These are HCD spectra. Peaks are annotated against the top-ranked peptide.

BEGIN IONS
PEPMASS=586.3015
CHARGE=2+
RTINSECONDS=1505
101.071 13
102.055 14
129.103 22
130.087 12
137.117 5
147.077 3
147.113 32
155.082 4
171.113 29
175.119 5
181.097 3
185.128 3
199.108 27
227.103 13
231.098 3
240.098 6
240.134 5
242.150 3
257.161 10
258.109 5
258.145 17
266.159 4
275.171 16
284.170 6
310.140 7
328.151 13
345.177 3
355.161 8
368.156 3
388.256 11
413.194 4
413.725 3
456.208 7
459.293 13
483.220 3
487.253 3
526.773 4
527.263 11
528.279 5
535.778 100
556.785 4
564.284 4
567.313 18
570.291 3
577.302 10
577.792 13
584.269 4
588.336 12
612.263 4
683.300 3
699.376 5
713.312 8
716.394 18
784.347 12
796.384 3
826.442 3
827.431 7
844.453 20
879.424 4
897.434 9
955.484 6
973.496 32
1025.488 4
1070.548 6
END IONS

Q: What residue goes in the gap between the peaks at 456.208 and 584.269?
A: Peak-to-peak difference 128.061; matches glutamine (Q), residue mass 128.059.

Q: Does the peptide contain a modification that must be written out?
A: Negative.

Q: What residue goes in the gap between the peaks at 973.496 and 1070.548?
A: The residue mass of proline (P) is 97.053, which matches the gap of 97.052.

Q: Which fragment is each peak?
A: 147.11 (y1), 275.17 (y2), 388.26 (y3), 459.29 (y4), 588.34 (y5), 716.39 (y6), 844.45 (y7), 973.50 (y8), 487.25 (y8++), 1070.55 (y9), 535.78 (y9++), 199.11 (b2), 328.15 (b3), 456.21 (b4), 584.27 (b5), 713.31 (b6), 784.35 (b7), 897.43 (b8), 1025.49 (b9), 129.10 (y1-H2O), 130.09 (y1-NH3), 257.16 (y2-H2O), 258.15 (y2-NH3), 826.44 (y7-H2O), 827.43 (y7-NH3), 413.73 (y7-H2O++), 955.48 (y8-H2O), 526.77 (y9-H2O++), 527.26 (y9-NH3++), 181.10 (b2-H2O), 310.14 (b3-H2O), 879.42 (b8-H2O), 171.11 (a2), 577.30 (prec-H2O++), 577.79 (prec-NH3++), 185.13 (int AL), 227.10 (int PE), 240.10 (int EQ-H2O), 242.15 (int LQ), 258.11 (int EQ), 355.16 (int PEQ), 483.22 (int PEQQ), 612.26 (int PEQQE), 683.30 (int PEQQEA), 101.07 (imm(Q)), 102.06 (imm(E))

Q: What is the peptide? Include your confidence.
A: TPEQQEALQK (confident)